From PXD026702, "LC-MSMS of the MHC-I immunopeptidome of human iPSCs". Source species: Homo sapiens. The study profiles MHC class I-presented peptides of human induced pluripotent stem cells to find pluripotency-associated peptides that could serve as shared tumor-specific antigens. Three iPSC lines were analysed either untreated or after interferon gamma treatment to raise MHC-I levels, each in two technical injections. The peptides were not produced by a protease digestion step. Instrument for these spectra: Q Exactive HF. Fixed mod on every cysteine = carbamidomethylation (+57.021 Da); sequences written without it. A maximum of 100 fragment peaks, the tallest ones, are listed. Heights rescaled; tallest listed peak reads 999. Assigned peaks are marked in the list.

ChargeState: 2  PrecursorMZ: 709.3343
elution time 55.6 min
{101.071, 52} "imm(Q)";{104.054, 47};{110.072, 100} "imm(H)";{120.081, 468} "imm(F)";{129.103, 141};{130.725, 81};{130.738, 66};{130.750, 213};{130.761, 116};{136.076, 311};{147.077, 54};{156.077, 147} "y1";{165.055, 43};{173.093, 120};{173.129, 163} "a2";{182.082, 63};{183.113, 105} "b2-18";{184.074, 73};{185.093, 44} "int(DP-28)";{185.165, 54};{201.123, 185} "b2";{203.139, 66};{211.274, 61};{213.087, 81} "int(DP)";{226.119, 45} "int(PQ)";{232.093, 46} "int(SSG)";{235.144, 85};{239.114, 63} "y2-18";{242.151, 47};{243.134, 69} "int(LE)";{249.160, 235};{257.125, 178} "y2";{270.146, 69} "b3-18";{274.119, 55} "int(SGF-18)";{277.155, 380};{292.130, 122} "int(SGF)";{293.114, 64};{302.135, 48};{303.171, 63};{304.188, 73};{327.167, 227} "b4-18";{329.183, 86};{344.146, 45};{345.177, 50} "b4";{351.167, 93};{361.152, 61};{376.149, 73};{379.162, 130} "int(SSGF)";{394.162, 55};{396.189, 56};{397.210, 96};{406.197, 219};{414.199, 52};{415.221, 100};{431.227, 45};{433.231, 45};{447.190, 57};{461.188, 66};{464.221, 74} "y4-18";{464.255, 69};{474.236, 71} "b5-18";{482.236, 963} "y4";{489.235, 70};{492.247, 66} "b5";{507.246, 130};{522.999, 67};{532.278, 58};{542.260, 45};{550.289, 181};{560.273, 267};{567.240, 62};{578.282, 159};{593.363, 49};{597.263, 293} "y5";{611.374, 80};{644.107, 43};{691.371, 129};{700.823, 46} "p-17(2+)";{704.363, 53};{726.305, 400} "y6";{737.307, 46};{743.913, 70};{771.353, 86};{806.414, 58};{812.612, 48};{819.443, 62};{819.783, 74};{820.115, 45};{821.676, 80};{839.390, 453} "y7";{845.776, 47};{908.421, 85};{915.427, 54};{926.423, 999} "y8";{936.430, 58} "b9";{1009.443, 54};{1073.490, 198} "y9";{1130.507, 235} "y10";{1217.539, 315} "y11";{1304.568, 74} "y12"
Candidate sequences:
- LSSGFSLEDPQTH, probability 99%
Modifications: none | Molecular formula: C61H92N16O23 | Calculated monoisotopic mass: 1416.6521 Da | Error: +1.4 ppm | Share of listed intensity explained: 53% | Cleavages seen: 11 of 12 | Stretches of unproven order: P10-Q11